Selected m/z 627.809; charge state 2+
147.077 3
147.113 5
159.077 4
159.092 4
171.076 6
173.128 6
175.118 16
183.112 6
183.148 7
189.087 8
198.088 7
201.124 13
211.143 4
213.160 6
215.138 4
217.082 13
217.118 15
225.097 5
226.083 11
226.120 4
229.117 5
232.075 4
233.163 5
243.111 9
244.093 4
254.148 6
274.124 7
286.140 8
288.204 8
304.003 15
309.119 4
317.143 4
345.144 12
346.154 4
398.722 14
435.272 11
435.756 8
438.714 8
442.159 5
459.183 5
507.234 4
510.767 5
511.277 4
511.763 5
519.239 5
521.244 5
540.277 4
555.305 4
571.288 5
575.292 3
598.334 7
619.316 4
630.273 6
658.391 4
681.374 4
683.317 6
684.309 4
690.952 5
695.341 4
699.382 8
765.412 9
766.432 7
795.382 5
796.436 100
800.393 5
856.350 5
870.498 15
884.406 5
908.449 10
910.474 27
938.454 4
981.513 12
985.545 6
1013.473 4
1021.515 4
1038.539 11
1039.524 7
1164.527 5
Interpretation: TDQNPTYFLR
P(correct): 99%
Close rivals: n/a
PTMs: none
Elemental formula: C56H83N15O18
Share of listed intensity explained: 43%
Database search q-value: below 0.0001
Species: Bos taurus
Order taken from the database: T1-D2
Fragment annotation:
y1+	175.118
y2+	288.204
y3+	435.272
y4+	598.334
y5+	699.382
y6+	796.436
y6++	398.722
y7+	910.474
y8+	1038.539
b2+	217.082
b3+	345.144
b4+	459.183
y5-H2O+	681.374
y8-NH3+	1021.515
y8-H2O++	510.767
b4-NH3+	442.159
a2+	189.087
a3+	317.143
int(QN)	243.111
int(DQ)	244.093

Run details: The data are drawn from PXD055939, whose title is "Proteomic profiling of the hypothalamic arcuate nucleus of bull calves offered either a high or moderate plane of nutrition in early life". Source organism: Bos taurus. Experimental condition: material: hypothalamic arcuate nucleus. Enzymatic digestion was performed using trypsin. Mass spectrometer: Q Exactive HF. Fragmentation method: HCD.